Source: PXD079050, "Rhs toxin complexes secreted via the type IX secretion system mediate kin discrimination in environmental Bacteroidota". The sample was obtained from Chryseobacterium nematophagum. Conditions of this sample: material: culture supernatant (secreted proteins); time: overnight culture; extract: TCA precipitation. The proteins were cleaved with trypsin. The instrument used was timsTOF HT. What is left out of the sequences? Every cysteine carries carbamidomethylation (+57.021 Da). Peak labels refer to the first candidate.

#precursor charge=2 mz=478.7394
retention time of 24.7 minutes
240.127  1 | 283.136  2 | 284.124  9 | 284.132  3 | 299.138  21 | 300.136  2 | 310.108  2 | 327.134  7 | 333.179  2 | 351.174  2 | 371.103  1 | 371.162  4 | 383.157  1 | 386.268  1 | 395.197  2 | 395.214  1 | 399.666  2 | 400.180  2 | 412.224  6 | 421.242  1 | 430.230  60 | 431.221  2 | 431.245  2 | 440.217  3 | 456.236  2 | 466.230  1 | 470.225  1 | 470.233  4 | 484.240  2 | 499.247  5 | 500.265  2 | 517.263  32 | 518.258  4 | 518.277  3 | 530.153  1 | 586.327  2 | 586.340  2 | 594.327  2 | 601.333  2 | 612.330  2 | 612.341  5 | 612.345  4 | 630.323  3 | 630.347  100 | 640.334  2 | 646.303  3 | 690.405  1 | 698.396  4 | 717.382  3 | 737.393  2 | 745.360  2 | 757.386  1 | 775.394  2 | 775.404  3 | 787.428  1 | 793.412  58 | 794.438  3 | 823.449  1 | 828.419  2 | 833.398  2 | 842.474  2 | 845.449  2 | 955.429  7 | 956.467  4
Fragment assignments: 284.124 -> PGE internal; 299.138 -> a2; 327.134 -> b2; 333.179 -> y3; 412.224 -> a3; 430.230 -> y4; 440.217 -> b3; 470.225 -> precursor-17^2+; 499.247 -> y5-18; 517.263 -> y5; 612.330 -> y6-18; 630.347 -> y6; 775.394 -> y7-18; 793.412 -> y7; 956.467 -> precursor
Putative peptide: YYLSPGEK (confident)
Modified residues: none | Calculated monoisotopic mass: 955.4651 Da | Taxon: Chryseobacterium nematophagum | Neutral mass: 955.464 Da | Residues whose order the peaks leave open: G6-K8